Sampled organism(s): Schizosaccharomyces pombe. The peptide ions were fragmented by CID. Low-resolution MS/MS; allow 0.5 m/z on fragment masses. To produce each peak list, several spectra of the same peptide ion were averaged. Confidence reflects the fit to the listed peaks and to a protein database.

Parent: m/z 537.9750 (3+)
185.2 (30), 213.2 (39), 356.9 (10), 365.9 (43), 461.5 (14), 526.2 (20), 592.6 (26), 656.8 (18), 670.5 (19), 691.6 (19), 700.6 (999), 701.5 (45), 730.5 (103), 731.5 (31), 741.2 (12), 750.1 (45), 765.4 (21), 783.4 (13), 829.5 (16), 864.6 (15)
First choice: IVSEIIQVPSVYHK 90%
Theoretical neutral mass: 1610.9032 Da | Intensity explained: 89% | Bond coverage: 5 of 13 | From protein: Vigilin 1 (vgl1, O59810) | Residues: 658-671 | Species: Schizosaccharomyces pombe
Interpreted peaks:
a2	185.2
b2	213.2
y6(2+)	365.9
y10(2+)	592.6
y12(2+)	700.6
y6	730.5
y6 isotope	731.5
y13(2+)	750.1
b7-H2O	765.4
b7	783.4
y7	829.5